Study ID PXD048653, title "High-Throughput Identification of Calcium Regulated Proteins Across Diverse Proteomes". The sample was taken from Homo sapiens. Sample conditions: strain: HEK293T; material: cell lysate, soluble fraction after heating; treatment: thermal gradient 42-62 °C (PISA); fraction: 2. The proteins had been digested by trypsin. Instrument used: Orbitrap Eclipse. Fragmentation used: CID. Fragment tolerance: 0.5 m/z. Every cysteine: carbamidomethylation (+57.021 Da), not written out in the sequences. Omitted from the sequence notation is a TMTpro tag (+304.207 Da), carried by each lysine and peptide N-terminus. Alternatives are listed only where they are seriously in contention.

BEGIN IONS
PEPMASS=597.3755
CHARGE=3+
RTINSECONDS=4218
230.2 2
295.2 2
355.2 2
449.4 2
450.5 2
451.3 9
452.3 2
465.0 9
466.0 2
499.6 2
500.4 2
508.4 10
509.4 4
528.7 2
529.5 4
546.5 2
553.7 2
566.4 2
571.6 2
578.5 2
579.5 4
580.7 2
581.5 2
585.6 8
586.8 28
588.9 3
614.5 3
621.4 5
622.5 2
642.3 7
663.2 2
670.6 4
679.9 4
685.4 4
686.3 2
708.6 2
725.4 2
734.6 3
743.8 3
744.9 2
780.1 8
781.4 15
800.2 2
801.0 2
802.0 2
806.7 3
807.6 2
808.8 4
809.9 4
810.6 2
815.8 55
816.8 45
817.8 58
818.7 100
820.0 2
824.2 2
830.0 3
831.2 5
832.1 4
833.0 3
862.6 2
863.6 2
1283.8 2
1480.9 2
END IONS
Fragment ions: 451.3 -> y1 +K, 508.4 -> y2 +G, 621.4 -> y3 +L, 734.6 -> y4 +I, 862.6 -> y5 +Q, 465.0 -> b6^2+, 585.6 -> b8^2+ +QI, 685.4 -> b4-NH3, 781.4 -> b5-H2O, 452.3 -> y1 isotope, 509.4 -> y2 isotope, 622.5 -> y3 isotope, 686.3 -> b4-NH3 isotope, 863.6 -> y5 isotope
Candidates:
1) AGRIPEQILGK, probability 90%
Molecular formula: C68[13C]14H142N18[15N]4O21; Precursor mass error: -1.4 ppm; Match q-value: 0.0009; From protein: Dual specificity mitogen-activated protein kinase kinase 1 (MAP2K1, Q02750); Position in protein: 158-168; Species: Homo sapiens; Neutral mass: 1789.105 Da; Order taken from the database: A1-E6